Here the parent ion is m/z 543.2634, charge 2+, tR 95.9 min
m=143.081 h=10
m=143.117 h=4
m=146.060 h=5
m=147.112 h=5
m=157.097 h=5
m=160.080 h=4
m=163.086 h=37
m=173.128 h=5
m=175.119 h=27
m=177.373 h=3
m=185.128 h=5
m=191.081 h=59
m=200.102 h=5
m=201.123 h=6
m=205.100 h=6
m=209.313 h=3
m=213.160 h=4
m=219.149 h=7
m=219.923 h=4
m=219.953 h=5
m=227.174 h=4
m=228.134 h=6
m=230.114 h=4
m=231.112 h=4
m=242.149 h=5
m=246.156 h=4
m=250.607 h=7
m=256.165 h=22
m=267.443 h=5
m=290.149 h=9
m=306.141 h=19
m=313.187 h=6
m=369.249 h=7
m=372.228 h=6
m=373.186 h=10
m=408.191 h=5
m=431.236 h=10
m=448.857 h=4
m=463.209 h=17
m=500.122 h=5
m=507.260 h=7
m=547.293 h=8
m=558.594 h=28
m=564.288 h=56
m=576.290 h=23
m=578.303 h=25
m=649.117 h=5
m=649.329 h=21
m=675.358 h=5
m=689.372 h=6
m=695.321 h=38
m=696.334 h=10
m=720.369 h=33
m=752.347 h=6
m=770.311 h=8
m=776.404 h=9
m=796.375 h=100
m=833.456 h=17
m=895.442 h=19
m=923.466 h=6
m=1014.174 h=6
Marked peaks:
y(1) +R 175.119
y(2) +A 246.156
y(5) +GNF 564.288
y(6) +M 695.321
y(7) +T 796.375
y(8) +V 895.442
b(1) +(+43.01)-F 191.081
b(2) +V 290.149
b(3)-H2O 373.186
a(1) 163.086
int VT-CO 173.128
int VT 201.123
Shortlist:
* (+43.01)-FVTMGNFAR: 0.99
Modified residues: carbamylation on the N-terminus | Molecular formula: C48H72N14O13S | Monoisotopic mass: 1084.5124 Da | Mass error: -0.1 ppm | Share of listed intensity explained: 46% | Cleavages seen: 6 of 8 | Protein match: Dynein axonemal assembly factor 10 (DNAAF10, Q96MX6) | Location: 33-41 | Neutral mass: 1084.512 Da | Stretches of unproven order: G5-F7

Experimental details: The sample derives from Homo sapiens. Proteins were subjected to digestion with trypsin. The fragmentation method was HCD.